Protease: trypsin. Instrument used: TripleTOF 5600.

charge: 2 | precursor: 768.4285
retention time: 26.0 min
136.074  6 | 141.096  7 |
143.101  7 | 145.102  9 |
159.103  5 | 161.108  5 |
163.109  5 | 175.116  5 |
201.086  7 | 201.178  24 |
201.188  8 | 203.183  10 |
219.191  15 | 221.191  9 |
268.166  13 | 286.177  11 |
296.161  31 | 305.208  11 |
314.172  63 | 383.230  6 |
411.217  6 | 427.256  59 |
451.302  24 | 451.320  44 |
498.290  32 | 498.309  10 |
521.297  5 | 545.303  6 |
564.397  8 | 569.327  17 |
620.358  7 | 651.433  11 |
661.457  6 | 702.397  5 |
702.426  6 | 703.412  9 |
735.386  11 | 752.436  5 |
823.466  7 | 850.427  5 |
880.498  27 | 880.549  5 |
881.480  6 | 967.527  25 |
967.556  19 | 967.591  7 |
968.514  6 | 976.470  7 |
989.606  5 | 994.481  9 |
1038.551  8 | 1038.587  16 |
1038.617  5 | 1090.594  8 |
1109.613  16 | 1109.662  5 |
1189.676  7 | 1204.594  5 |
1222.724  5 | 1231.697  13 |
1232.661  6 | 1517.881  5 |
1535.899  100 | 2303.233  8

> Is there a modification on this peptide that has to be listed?
Yes, namely acetylation on the N-terminus and an iTRAQ 8-plex tag on K13.

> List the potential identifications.
[Acetyl]-ASLLAASGGDTVK[iTRAQ8plex], 99%

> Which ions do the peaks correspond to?
451.320 y1, 651.433 y3, 880.498 y6, 967.527 y7, 1038.587 y8, 1109.613 y9, 201.086 b2, 314.172 b3, 427.256 b4, 498.290 b5, 569.327 b6, 296.161 b3-H2O, 286.177 a3

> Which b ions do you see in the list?
b2, b3, b4, b5 and b6.